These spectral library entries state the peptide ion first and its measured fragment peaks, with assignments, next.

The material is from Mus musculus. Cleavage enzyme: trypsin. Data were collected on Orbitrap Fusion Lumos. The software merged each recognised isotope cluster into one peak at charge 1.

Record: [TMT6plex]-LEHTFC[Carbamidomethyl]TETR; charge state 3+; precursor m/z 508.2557
[1504.7473 573] / [1244.2864 27] / [914.4068 360] (y7) / [896.3929 59] (y7-H2O) / [870.3834 34] / [839.4643 113] (b5-H2O) / [833.4200 119] / [813.3588 761] (y6) / [811.4697 395] / [807.7474 28]
[805.4230 55] / [784.4434 108] / [783.4408 25] / [762.3789 46] / [710.4054 57] (b4) / [706.3975 66] / [692.3950 270] (b4-H2O) / [691.3427 49] / [666.2897 890] (y5) / [664.3994 238]
[649.2648 56] (y5-NH3) / [648.2772 25] (y5-H2O) / [623.2875 37] / [615.2956 38] (b8-H2O 2+) / [609.3577 779] (b3) / [581.3621 315] (a3) / [577.3530 117] / [558.3470 226] / [550.7744 34] (b7-H2O 2+) / [539.3442 26]
[506.3934 27] / [506.2583 188] (y4) / [505.3222 25] / [486.2541 32] / [472.2981 999] (b2) / [463.3090 56] / [444.3036 116] (a2) / [429.2419 43] (b5 2+) / [405.2099 60] (y3) / [401.2668 63]
[393.2306 31] / [386.2635 37] / [376.2768 120] / [355.7068 170] (b4 2+) / [343.2554 105] (b1) / [342.4677 24] / [341.7093 81] / [333.6930 55] / [315.2601 25] (a1) / [276.1673 329] (y2)
[259.1406 82] (y2-NH3) / [230.1708 165] (whole tag) / [227.1029 55] / [221.1289 114] / [221.1037 26] / [178.8257 27] / [178.2921 94] / [175.1194 156] (y1) / [172.1428 27] / [158.0926 49] (y1-NH3)
[136.0760 42] / [133.0432 25] (immonium C(cam)) / [120.0810 113] (immonium F) / [110.0714 512] (immonium H)
ID confidence: near certain, 99%

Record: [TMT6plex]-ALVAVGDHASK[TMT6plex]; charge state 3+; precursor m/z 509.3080
[1525.9164 167] (p) / [1507.9062 85] / [1282.7563 147] / [1185.7032 101] / [1071.6133 130] / [992.5767 95] (b8) / [964.5814 90] (a8) / [946.5714 90] / [942.5262 25] (y7) / [855.5170 783] (b7)
[843.4562 125] (y6) / [786.4340 22] (y5) / [751.4337 29] / [740.4898 129] (b6) / [686.4526 81] / [683.4677 189] (b5) / [671.4064 246] (y4) / [669.4271 98] / [655.4735 25] (a5) / [622.3897 52]
[584.3989 818] (b4) / [574.3239 59] / [556.4030 29] (a4) / [551.3523 157] / [546.3281 22] / [534.3467 837] (y3) / [516.3344 25] (y3-H2O) / [513.3616 570] (b3) / [491.3026 25] / [487.7857 25] (b8-H2O 2+)
[485.3667 57] (a3) / [479.2987 97] / [478.7974 89] / [463.3094 813] (y2) / [462.3066 34] / [445.2970 31] (y2-H2O) / [438.2678 582] / [414.2931 433] (b2) / [410.2721 79] / [386.2977 45] (a2)
[376.2772 234] (y1) / [327.2007 25] (y4-H2O 2+) / [326.1721 49] / [311.6988 23] / [310.1156 43] (int GDH) / [301.2083 285] (b1) / [292.1046 30] / [273.2131 67] (a1) / [253.0939 44] (int DH) / [236.0674 26]
[230.1708 353] (whole tag) / [225.0986 28] (int DH-CO) / [219.6374 49] / [213.1601 25] (int LV) / [211.1445 23] / [209.1039 57] (int HA) / [205.6399 65] / [183.1495 58] / [181.1087 37] (int HA-CO) / [176.1600 24]
[175.1194 24] / [110.0715 999] (immonium H) / [86.0966 188] (immonium L/I) / [84.0446 23]
ID confidence: near certain, 99%

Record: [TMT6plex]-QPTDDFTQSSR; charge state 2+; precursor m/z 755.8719
[1354.6194 296] / [1352.6088 404] / [1337.5994 48] / [1335.5874 88] / [1309.5880 19] / [1281.5688 19] / [1264.5490 36] / [1263.5673 26] / [1180.9294 16] / [1162.5604 22] (b8)
[1153.5135 999] (y10) / [1136.4918 29] (y10-NH3) / [1135.5039 90] (y10-H2O) / [1109.4874 70] / [1056.4609 85] (y9) / [1034.5018 64] (b7) / [1016.4917 49] (b7-H2O) / [1006.5080 22] (a7) / [990.4791 26] / [955.4125 33] (y8)
[933.4552 81] (b6) / [905.4562 20] (a6) / [840.3865 323] (y7) / [823.3624 34] (y7-NH3) / [822.3755 53] (y7-H2O) / [786.3845 333] (b5) / [747.3593 34] (p-NH3 2+) / [746.8681 69] (p-H2O 2+) / [733.8570 21] / [725.3593 446] (y6)
[708.3328 15] (y6-NH3) / [707.3481 26] (y6-H2O) / [681.3336 35] / [677.2778 26] (int PTDDFT) / [671.3575 127] (b4) / [659.2690 31] / [578.2915 40] (y5) / [576.2302 34] (int PTDDF) / [561.2606 16] (y5-NH3) / [556.3312 33] (b3)
[548.2363 16] / [477.2437 42] (y4) / [460.2138 23] (y4-NH3) / [429.1629 68] (int PTDD) / [358.2294 510] (b1) / [349.1834 27] (y3) / [332.1586 26] (y3-NH3) / [330.2344 399] (a1) / [262.1512 33] (y2) / [247.1970 85]
[245.1247 29] (y2-NH3) / [230.1704 465] (whole tag) / [214.1372 14] / [205.0557 14] / [188.1597 37] / [178.2839 57] / [176.1599 59] / [175.1565 28] / [175.1191 110] (y1) / [173.1498 29]
[170.2469 13] / [158.0926 17] (y1-NH3) / [120.0808 60] (immonium F) / [101.0710 14] (immonium Q)
ID confidence: near certain, 99%

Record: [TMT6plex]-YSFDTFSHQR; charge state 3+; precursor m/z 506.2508
[1516.8921 35] / [1498.7349 36] / [1124.5184 17] (y9) / [1077.5135 31] (b7) / [1059.5024 21] (b7-H2O) / [990.4817 35] (b6) / [972.4721 12] (b6-H2O) / [962.4882 19] (a6) / [890.4149 62] (y7) / [872.4049 15] (y7-H2O)
[843.4116 292] (b5) / [825.4011 146] (b5-H2O) / [815.4165 55] (a5) / [799.3849 83] / [775.3877 142] (y6) / [757.3740 18] (y6-H2O) / [742.3636 999] (b4) / [741.3607 19] / [674.3389 319] (y5) / [670.3795 33]
[657.3152 40] (y5-NH3) / [656.3727 16] / [656.3293 13] (y5-H2O) / [644.3627 16] / [627.3362 243] (b3) / [609.3254 31] (b3-H2O) / [599.3411 91] (a3) / [581.3290 11] / [527.2700 755] (y4) / [510.2438 51] (y4-NH3)
[509.2597 30] (y4-H2O) / [494.2456 20] / [480.2670 376] (b2) / [472.7400 24] / [462.2561 48] (b2-H2O) / [452.2717 34] (a2) / [440.2375 212] (y3) / [423.2111 47] (y3-NH3) / [393.2348 129] (b1) / [388.1967 13] (y6 2+)
[376.2767 19] / [365.2398 39] (a1) / [353.1581 18] (int SHQ) / [337.6734 17] (y5 2+) / [303.1783 172] (y2) / [286.1515 59] (y2-NH3) / [269.1249 16] / [266.1255 20] (int HQ) / [255.1337 18] (y4-H2O 2+) / [248.1814 12]
[235.1086 12] (int SF) / [230.1706 92] (whole tag) / [225.0986 71] (int SH) / [221.1288 62] / [220.6223 77] (y3 2+) / [207.1129 24] (int SF-CO) / [199.0719 11] / [197.1034 12] (int SH-CO) / [175.1192 112] (y1) / [171.0767 19]
[136.0760 20] (immonium Y) / [120.0809 544] (immonium F) / [110.0714 101] (immonium H) / [103.0544 12]
ID confidence: near certain, 99%